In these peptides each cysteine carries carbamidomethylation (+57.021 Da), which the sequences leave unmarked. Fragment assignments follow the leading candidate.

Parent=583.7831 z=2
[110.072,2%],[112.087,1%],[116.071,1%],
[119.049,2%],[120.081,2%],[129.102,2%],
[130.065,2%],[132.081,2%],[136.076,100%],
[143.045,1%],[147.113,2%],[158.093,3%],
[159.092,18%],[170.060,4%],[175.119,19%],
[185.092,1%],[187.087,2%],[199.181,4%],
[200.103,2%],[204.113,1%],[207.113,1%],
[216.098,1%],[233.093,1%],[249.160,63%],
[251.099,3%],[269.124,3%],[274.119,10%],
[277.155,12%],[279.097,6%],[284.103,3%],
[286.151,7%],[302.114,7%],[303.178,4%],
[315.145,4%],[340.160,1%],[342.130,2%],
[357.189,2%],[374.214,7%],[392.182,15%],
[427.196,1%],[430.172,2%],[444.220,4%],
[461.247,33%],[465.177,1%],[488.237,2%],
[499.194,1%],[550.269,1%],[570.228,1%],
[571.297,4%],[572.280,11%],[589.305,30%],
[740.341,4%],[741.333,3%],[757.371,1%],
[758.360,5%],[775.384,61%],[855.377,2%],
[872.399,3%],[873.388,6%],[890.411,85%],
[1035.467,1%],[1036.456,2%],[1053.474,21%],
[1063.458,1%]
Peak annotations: y1 +R = 175.119, y2 +Q = 303.178, y3 +A = 374.214, y4 +S = 461.247, y5 +Q = 589.305, y6 +W = 775.384, y7 +D = 890.411, y8 +Y = 1053.474, b2 +LY = 277.155, b3 +D = 392.182, y1-NH3 = 158.093, y2-NH3 = 286.151, y3-NH3 = 357.189, y4-NH3 = 444.220, y5-H2O = 571.297, y5-NH3 = 572.280, y6-H2O = 757.371, y6-NH3 = 758.360, y7-H2O = 872.399, y7-NH3 = 873.388, y8-H2O = 1035.467, y8-NH3 = 1036.456, a2 = 249.160, AQ internal = 200.103, QS internal = 216.098, DW-CO internal = 274.119, YD internal = 279.097, DW internal = 302.114, WQ internal = 315.145, DWQ internal = 430.172, YDW internal = 465.177, immonium R-NH3 = 112.087, immonium Y = 136.076, immonium W = 159.092
Possible peptides: {"LYDWQSAQR": "very high"}
Modified residues: none; Chemical formula: C52H75N15O16; Monoisotopic mass: 1165.5516 Da; Matched intensity: 91%; Measured neutral mass: 1165.552 Da

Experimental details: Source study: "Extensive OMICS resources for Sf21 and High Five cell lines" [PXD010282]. Species in the dataset: Spodoptera frugiperda and Trichoplusia ni. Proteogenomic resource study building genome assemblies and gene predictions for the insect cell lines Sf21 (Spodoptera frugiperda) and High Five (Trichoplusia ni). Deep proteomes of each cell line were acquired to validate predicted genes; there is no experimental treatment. Experimental condition: strain: Sf21; material: cells; extract: tryptic peptides, high pH reversed-phase prefractionated; method: MaxQuant Andromeda peak list, HCD FTMS. The peptides result from digestion with trypsin. The software merged each recognised isotope cluster into one peak at charge 1.